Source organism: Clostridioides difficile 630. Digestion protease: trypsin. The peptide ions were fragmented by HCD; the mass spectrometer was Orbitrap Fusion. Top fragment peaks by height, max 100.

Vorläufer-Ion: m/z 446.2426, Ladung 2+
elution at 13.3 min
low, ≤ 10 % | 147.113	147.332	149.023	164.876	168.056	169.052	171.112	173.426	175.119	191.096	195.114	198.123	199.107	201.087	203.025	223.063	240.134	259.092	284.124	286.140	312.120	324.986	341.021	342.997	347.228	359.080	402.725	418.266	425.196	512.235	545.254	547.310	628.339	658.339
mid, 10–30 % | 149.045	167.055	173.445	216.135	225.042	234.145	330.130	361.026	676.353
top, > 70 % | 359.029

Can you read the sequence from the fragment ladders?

Precursor at m/z 446.2426 and 2+, hence neutral mass 890.471 Da.

y ions in order from the C-terminus, measured from water plus a proton (19.018):
y1 147.113: +128.095 = K
y2 234.145: +87.032 = S
y3 347.228: +113.083 = L/I
y4 418.266: +71.038 = A
y5 547.310: +129.044 = E
y6 676.353: +129.043 = E
Difference between MH+ and the last y ion: 215.12 = a mass that would fit K + S

From a start of one proton (1.007), the b ions read from the N-terminal end:
b2 216.135: +215.128 = a mass that would fit K + S
b(n) 545.254: +329.119 = a gap, not read here
b(n) 658.339: +113.085 = L/I
MH+ less water exceeds the last b ion by 215.13, corresponding to a mass that would fit K + S

Combined: [215.128 Da]EEALSK. These steps give only the mass of each gap. L = Leu or Ile.

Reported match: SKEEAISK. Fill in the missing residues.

- SK: calculated 215.127, observed 215.128
The whole peptide comes to 890.471 Da, against 890.471 measured.

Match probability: 99%
Explained peaks:
y1 147.113
y2 234.145
y3 347.228
y4 418.266
y5 547.310
y6 676.353
y7++ 402.725
b2 216.135
b5 545.254
b6 658.339
b2-H2O 198.123
b2-NH3 199.107
internal-EEA-H2O 312.120
internal-EEA 330.130